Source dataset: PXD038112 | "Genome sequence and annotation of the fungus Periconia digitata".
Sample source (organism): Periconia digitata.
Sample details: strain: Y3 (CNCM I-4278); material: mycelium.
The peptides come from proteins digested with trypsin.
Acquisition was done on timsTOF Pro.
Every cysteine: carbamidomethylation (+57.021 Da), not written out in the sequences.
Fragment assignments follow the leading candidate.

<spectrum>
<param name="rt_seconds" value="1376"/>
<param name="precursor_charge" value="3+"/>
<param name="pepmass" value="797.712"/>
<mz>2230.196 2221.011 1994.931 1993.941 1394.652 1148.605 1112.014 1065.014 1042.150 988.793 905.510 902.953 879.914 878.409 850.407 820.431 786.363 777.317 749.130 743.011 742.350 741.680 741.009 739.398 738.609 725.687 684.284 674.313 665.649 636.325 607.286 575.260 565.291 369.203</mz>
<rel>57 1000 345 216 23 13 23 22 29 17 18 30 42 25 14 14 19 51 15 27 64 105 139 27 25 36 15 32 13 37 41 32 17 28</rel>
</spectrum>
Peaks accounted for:
mz,ion
565.291,b6
575.260,y11^2
607.286,internal-PSPPPM
636.325,b7
741.009,y22^3
786.363,y15^2
820.431,b9
878.409,y17^2
1994.931,y20
2221.011,y22
Leading candidate: AVPEPAAPSPPPMDMSSKPNAGSR (0.90)
Calculated mass: 2390.1359 Da; Backbone bonds with an ion: 6 of 23; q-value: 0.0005; Neutral mass: 2390.114 Da